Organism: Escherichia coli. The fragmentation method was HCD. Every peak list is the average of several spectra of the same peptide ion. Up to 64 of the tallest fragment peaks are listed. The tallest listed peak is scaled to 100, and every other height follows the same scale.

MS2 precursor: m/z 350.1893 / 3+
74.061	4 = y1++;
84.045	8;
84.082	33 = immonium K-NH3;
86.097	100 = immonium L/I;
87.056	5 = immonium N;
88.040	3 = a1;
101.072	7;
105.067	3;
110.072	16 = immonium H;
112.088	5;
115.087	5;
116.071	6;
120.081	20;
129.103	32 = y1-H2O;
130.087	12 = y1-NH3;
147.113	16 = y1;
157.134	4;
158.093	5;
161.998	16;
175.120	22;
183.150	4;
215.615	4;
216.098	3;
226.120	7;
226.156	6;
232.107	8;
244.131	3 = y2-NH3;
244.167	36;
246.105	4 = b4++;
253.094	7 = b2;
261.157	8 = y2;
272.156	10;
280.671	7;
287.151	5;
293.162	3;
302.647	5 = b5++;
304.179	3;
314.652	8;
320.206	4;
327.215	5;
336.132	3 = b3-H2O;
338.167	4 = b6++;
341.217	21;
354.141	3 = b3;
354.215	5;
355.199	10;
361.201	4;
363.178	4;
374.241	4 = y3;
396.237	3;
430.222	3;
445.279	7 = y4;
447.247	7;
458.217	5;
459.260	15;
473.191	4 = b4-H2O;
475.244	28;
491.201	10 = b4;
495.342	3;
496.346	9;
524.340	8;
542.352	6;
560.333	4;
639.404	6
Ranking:
#1 DHTHLALNK, probability 0.99
Modified residues: none; Molecular formula: C45H73N15O14; Calculated monoisotopic mass: 1047.5461 Da; Backbone bonds with an ion: 7 of 8; Source protein: Respiratory nitrate reductase 1 alpha chain (narG, P09152); Protein's organism: Escherichia coli; Order taken from the database: D1-H2